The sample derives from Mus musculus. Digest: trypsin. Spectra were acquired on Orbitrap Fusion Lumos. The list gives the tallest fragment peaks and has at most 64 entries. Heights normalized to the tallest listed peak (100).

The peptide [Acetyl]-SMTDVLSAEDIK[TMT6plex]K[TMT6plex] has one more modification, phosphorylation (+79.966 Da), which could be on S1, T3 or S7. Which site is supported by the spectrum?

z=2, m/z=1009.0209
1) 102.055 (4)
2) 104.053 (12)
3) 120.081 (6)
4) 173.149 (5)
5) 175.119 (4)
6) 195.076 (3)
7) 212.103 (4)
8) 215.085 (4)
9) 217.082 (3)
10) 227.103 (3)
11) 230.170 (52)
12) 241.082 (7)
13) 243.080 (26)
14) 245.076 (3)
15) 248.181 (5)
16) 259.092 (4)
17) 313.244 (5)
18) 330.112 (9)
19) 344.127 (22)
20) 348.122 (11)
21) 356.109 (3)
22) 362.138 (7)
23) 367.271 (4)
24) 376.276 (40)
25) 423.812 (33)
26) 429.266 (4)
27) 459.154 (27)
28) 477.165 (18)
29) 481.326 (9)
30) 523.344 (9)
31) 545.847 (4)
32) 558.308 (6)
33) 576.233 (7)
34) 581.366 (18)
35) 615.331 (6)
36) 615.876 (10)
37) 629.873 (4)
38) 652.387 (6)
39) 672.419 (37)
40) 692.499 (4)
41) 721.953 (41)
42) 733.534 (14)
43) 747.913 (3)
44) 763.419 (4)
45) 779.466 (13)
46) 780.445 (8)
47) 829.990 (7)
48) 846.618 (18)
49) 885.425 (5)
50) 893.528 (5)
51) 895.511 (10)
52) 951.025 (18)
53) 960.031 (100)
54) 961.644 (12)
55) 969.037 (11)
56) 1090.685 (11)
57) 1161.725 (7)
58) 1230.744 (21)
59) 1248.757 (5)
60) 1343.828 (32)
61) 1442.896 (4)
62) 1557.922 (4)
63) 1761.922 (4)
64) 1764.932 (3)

The site turns out to be S7: [Acetyl]-SMTDVLS[Phospho]AEDIK[TMT6plex]K[TMT6plex]. b3 at 362.138, b4 at 477.165 and b5 at 576.233 can be explained by S7 but not by T3. b3 at 362.138, b4 at 477.165 and b5 at 576.233 can be matched with the modification on S7, but not with it on S1.

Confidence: secure
Interpreted peaks: 102.055 [a1], 104.053 [imm. M], 217.082 [internal TD], 230.170 [whole tag], 243.080 [b2-H2O], 245.076 [internal ED], 330.112 [internal MTD-H2O], 344.127 [b3-H2O], 348.122 [internal MTD], 362.138 [b3], 376.276 [y1], 459.154 [b4-H2O], 477.165 [b4], 576.233 [b5], 581.366 [y6++], 615.876 [y7-H3PO4++], 672.419 [y8-H3PO4++], 721.953 [y9-H3PO4++], 733.534 [y2], 779.466 [y10-H3PO4++], 829.990 [y11-H3PO4++], 846.618 [y3], 895.511 [y12-H3PO4++], 960.031 [parent-H3PO4++], 961.644 [y4], 1090.685 [y5], 1161.725 [y6], 1230.744 [y7-H3PO4], 1343.828 [y8-H3PO4], 1442.896 [y9-H3PO4], 1557.922 [y10-H3PO4]